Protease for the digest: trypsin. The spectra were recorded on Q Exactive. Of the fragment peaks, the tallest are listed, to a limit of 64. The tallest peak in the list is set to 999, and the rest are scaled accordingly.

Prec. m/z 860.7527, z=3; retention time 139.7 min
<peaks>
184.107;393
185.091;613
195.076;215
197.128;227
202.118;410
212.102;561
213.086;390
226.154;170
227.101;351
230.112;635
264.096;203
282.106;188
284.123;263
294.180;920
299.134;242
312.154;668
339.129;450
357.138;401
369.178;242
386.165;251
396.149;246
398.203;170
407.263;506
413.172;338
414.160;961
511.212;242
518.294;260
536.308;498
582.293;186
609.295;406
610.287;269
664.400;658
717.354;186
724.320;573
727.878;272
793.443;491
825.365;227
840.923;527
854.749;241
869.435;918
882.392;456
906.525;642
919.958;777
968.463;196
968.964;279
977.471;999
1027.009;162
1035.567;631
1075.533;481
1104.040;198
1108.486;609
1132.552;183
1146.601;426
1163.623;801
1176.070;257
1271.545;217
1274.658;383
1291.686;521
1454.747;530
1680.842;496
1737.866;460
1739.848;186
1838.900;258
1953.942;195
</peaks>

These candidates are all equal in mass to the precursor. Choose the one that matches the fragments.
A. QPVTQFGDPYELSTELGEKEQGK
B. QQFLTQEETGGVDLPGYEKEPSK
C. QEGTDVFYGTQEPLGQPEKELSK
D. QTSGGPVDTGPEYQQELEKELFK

Option: D; peptide: QTSGGPVDTGPEYQQELEKELFK. Matched b and y ions: 0 for A, 0 for B, 0 for C and 25 for D.

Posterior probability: 0.99
Peak identities: y2 (294.180) | y3 (407.263) | y4 (536.308) | y5 (664.400) | y6 (793.443) | y7 (906.525) | y8 (1035.567) | y9 (1163.623) | y10 (1291.686) | y11 (1454.747) | y11²⁺ (727.878) | y13 (1680.842) | y13²⁺ (840.923) | y14 (1737.866) | y14²⁺ (869.435) | y15 (1838.900) | y15²⁺ (919.958) | y16 (1953.942) | y16²⁺ (977.471) | y17²⁺ (1027.009) | y18²⁺ (1075.533) | y19²⁺ (1104.040) | y20²⁺ (1132.552) | y21²⁺ (1176.070) | b2 (230.112) | y4-H2O (518.294) | y9-NH3 (1146.601) | y10-NH3 (1274.658) | y16-H2O²⁺ (968.463) | y16-NH3²⁺ (968.964) | b2-H2O (212.102) | b2-NH3 (213.086) | b3-H2O (299.134) | b4-NH3 (357.138) | b5-H2O (413.172) | b5-NH3 (414.160) | b6-NH3 (511.212) | b7-H2O (609.295) | b8-H2O (724.320) | b9-H2O (825.365) | b10-H2O (882.392) | b12-H2O (1108.486) | b13-H2O (1271.545) | a2 (202.118) | parent-H2O³⁺ (854.749) | int(PV) (197.128) | int(PE) (227.101) | int(GPE) (284.123) | int(PVD) (312.154) | int(GPVD) (369.178) | int(QQE) (386.165)